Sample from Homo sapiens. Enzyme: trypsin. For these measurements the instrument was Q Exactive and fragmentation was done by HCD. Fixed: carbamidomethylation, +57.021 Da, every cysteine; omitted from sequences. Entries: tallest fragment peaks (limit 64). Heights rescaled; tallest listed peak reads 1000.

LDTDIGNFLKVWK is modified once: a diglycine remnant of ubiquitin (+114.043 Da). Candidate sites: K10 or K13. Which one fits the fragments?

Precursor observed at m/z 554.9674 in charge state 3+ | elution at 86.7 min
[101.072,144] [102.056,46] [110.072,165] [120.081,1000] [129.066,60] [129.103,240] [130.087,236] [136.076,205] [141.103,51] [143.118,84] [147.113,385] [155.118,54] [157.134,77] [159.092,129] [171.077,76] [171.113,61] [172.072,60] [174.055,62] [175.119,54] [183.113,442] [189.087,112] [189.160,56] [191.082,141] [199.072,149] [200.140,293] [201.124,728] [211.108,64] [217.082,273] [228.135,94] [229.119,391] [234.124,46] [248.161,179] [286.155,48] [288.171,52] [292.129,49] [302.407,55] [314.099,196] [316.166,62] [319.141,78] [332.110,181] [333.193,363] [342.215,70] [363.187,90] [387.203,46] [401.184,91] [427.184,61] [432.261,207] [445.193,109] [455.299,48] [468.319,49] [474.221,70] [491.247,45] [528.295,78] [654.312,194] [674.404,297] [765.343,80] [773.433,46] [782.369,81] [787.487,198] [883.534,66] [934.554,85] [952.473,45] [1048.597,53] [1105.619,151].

A modification at K10 accounts for y1 at 147.113, y2 at 333.193 and y3 at 432.261, whereas one at K13 does not. The site is K10, and the peptide is written LDTDIGNFLK(+114.04)VWK.

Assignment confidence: near certain, 99%
Interpreted peaks:
147.113 y1
333.193 y2
432.261 y3
674.404 y4
787.487 y5
934.554 y6
1048.597 y7
1105.619 y8
229.119 b2
445.193 b4
129.103 y1-H2O
130.087 y1-NH3
316.166 y2-NH3
211.108 b2-H2O
427.184 b4-H2O
201.124 a2
143.118 internal-IG-CO
171.113 internal-IG
172.072 internal-GN
189.087 internal-DT-CO
199.072 internal-DT-H2O
217.082 internal-DT
286.155 internal-VW
314.099 internal-DTD-H2O
319.141 internal-GNF
332.110 internal-DTD
342.215 internal-K(+114.04)V
455.299 internal-LK(+114.04)V
528.295 internal-K(+114.04)VW
120.081 immonium F
159.092 immonium W